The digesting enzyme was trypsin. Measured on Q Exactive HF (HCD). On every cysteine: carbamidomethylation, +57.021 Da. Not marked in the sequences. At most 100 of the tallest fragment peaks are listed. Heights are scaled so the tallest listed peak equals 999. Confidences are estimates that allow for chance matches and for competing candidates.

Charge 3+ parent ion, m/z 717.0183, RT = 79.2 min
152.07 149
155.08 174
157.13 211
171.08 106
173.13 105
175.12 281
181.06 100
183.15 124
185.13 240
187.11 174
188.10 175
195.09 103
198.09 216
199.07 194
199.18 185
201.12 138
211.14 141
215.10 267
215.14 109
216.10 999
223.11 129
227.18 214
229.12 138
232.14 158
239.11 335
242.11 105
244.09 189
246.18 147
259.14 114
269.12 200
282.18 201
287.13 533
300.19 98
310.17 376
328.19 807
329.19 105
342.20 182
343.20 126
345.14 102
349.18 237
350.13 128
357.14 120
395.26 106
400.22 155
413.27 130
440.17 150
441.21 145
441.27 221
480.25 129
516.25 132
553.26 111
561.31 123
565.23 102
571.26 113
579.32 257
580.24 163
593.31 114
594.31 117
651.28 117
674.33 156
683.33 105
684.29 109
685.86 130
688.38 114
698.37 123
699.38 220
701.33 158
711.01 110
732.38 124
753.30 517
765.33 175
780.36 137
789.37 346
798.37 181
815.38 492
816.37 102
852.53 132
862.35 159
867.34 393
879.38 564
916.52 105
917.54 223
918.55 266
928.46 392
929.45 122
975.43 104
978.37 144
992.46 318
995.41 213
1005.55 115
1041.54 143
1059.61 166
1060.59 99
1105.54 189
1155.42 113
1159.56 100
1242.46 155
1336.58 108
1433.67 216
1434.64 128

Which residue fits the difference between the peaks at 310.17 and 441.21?
The interval measures 131.04 and matches methionine (M), residue mass 131.04.

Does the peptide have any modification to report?
No modification to report.

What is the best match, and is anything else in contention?
1. HTIQVHPGSSGYTETLMYK (confidence 99%)

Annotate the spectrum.
239.11 (b(2)) | 310.17 (y(2)) | 441.21 (y(3)) | 480.25 (b(4)) | 516.25 (y(8)-NH3^2) | 553.26 (y(9)^2) | 561.31 (b(5)-H2O) | 579.32 (b(5)) | 674.33 (b(13)-H2O^2) | 683.33 (b(13)^2) | 698.37 (b(6)-H2O) | 711.01 (parent-H2O^3) | 789.37 (b(15)-H2O^2) | 798.37 (b(15)^2) | 1105.54 (y(9)) | 1336.58 (y(12)) | 1433.67 (y(13))

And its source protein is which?
Spectrin beta chain (sma-1, G5EFW3, Caenorhabditis elegans), residues 4065 to 4083.